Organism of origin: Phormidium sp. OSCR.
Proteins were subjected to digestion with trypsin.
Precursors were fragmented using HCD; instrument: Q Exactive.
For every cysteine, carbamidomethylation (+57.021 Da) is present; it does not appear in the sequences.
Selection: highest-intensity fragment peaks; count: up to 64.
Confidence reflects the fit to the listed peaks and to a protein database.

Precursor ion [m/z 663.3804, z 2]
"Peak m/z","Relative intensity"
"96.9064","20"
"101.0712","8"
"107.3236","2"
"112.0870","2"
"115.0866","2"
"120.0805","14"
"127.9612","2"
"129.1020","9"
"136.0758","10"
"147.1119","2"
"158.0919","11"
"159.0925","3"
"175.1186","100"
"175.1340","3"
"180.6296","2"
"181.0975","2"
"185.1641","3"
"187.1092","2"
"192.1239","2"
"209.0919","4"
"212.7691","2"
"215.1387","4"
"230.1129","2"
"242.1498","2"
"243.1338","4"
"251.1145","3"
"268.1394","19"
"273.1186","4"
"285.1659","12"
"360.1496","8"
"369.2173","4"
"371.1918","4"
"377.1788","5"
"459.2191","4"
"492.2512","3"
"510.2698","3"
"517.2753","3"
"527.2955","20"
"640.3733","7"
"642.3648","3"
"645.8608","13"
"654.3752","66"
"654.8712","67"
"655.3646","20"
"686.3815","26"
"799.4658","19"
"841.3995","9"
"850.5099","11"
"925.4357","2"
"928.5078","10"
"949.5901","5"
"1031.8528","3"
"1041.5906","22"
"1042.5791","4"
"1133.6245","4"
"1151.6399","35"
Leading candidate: QRLELPIVSDR, probability 99%
Monoisotopic mass: 1324.7463 Da
Precursor error: -0.0 ppm
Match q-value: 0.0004
Observed mass: 1324.746 Da
Order taken from the database: Q1-R2, S9-D10
Annotation: 101.0712 (a1), 112.0870 (imm R-NH3), 158.0919 (y1-NH3), 175.1186 (y1), 187.1092 (VS internal), 215.1387 (LE-CO internal), 243.1338 (LE internal), 268.1394 (b2-NH3), 273.1186 (y2-NH3), 285.1659 (b2), 360.1496 (y3-NH3), 369.2173 (b6++), 377.1788 (y3), 459.2191 (y4-NH3), 510.2698 (b4-NH3), 527.2955 (b4), 640.3733 (b5), 654.3752 (parent-H2O++), 654.8712 (parent-NH3++), 686.3815 (y6), 799.4658 (y7), 850.5099 (b7), 928.5078 (y8), 949.5901 (b8), 1041.5906 (y9), 1133.6245 (b10-H2O), 1151.6399 (b10)